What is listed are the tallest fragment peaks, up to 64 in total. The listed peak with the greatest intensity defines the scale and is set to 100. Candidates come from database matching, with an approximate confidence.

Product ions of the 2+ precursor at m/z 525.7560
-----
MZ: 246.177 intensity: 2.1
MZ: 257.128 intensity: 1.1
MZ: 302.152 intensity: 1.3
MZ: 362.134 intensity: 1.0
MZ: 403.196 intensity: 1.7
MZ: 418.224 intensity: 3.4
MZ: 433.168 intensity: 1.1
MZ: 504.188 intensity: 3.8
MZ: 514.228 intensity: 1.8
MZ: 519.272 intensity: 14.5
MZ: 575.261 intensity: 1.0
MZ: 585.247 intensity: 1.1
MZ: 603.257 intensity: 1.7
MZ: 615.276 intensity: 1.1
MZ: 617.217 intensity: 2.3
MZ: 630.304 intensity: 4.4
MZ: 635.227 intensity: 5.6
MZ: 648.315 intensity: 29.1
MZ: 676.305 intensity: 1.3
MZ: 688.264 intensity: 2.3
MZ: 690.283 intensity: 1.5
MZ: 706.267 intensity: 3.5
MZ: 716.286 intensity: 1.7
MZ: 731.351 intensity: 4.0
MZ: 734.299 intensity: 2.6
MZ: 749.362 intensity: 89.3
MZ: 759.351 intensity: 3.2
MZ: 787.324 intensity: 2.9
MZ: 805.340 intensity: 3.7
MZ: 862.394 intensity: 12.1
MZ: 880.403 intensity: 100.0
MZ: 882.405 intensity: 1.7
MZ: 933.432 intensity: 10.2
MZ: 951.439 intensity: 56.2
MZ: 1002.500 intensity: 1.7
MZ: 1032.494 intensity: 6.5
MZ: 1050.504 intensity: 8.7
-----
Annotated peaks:
- y2 +VK, 246.18
- y4 +GD, 418.22
- y5 +T, 519.27
- y6 +E, 648.32
- y7 +T, 749.36
- y8 +M, 880.40
- y9 +A, 951.44
- b3 +VAM, 302.15
- b4 +T, 403.20
- b8, 805.34
- y6-H2O, 630.30
- y7-H2O, 731.35
- y8-H2O, 862.39
- y9-H2O, 933.43
- b5-H2O, 514.23
- b6-H2O, 615.28
- b8-H2O, 787.32
- parent, 1050.50
- internal-MTE, 362.13
Ranked matches:
  VAMTETGDVK (confidence 99%)
Monoisotopic mass: 1049.5063 Da
Error: -8.4 ppm
Explained intensity: 89%
Source protein: Translation initiation factor 5A-like N-terminal domain-containing protein (PDIGIT_LOCUS13997, A0A9W4UTE0)
Location: 460-469
Species: Periconia digitata
Order taken from the database: G7-D8, V9-K10

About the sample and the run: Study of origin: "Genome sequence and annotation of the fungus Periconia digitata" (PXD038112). Origin (species): Periconia digitata. Experimental condition: strain: Y3 (CNCM I-4278); material: mycelium. The peptides result from digestion with trypsin. The mass spectrometer was timsTOF Pro.